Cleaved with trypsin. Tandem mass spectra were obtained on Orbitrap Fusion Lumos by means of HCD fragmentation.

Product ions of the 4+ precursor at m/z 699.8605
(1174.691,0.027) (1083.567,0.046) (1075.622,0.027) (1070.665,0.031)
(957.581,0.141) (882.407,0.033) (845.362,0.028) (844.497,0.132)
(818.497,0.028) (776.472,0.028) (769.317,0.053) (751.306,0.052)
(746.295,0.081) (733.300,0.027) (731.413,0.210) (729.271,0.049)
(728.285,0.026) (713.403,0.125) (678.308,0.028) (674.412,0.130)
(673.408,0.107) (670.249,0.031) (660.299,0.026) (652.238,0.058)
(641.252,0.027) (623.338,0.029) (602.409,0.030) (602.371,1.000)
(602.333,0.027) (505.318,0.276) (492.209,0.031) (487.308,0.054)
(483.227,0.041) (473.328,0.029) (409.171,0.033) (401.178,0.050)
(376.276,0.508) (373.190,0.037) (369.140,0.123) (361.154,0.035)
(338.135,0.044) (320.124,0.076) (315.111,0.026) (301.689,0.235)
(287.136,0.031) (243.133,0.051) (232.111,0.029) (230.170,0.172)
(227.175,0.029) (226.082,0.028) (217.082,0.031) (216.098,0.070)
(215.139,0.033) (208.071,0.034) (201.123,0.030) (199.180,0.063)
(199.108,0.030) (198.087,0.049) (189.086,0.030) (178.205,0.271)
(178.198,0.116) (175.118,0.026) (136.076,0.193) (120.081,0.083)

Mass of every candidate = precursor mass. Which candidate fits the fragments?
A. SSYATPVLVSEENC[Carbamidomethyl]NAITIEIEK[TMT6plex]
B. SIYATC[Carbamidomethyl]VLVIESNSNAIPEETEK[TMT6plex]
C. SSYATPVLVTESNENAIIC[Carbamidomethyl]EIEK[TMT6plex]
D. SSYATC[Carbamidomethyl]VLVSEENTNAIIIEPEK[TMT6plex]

Answer D: SSYATC[Carbamidomethyl]VLVSEENTNAIIIEPEK[TMT6plex]. Matching b and y ions: 4 for A, 3 for B, 4 for C and 13 for D.

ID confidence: 0.99
What each peak is: 136.076 is immonium Y | 189.086 is internal SE-CO | 198.087 is internal NT-H2O | 199.180 is internal II-CO | 215.139 is internal IE-CO | 216.098 is internal NT | 217.082 is internal SE | 227.175 is internal II | 230.170 is whole tag | 243.133 is internal IE | 287.136 is internal TNA | 301.689 is y_3++ | 320.124 is b_3-H2O+ | 338.135 is b_3+ | 361.154 is internal TC[Carbamidomethyl]V | 373.190 is internal C[Carbamidomethyl]VL | 376.276 is y_1+ | 401.178 is internal NTNA | 409.171 is b_4+ | 487.308 is y_2-H2O+ | 492.209 is b_5-H2O+ | 505.318 is y_2+ | 602.371 is y_3+ | 652.238 is b_6-H2O+ | 670.249 is b_6+ | 713.403 is y_4-H2O+ | 731.413 is y_4+ | 751.306 is b_7-H2O+ | 769.317 is b_7+ | 844.497 is y_5+ | 882.407 is b_8+ | 957.581 is y_6+ | 1070.665 is y_7+